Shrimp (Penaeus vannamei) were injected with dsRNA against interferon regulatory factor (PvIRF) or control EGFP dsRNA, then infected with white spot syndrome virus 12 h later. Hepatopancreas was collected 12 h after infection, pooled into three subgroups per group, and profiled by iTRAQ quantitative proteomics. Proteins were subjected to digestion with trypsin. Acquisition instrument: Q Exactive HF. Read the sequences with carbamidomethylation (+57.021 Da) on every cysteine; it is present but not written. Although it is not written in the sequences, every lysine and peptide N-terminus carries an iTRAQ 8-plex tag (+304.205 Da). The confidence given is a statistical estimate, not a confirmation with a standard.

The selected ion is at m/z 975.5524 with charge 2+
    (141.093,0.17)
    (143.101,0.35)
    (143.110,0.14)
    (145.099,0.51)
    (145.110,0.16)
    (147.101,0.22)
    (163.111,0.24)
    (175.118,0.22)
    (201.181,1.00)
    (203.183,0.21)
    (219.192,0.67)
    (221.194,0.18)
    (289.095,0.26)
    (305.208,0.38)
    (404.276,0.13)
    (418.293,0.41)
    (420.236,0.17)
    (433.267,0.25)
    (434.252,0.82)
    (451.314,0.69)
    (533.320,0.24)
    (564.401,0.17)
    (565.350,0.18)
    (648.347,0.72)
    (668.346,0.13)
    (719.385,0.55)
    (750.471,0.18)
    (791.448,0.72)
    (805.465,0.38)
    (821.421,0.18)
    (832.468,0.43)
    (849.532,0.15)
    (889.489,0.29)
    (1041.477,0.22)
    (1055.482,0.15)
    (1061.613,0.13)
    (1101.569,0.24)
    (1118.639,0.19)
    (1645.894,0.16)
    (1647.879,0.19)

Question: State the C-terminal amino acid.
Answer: Lysine (K)

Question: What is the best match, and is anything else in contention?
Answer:
1. EVDALGPDVGELK, 99%

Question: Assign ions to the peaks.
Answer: y1 at 451.314; y2 at 564.401; y4 at 750.471; y5 at 849.532; y7 at 1061.613; y8 at 1118.639; b1 at 434.252; b2 at 533.320; b3 at 648.347; b4 at 719.385; b5 at 832.468; b6 at 889.489; b8 at 1101.569

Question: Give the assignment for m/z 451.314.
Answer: Peak m/z 451.314 -> y1: the last residue (K), charge 1+.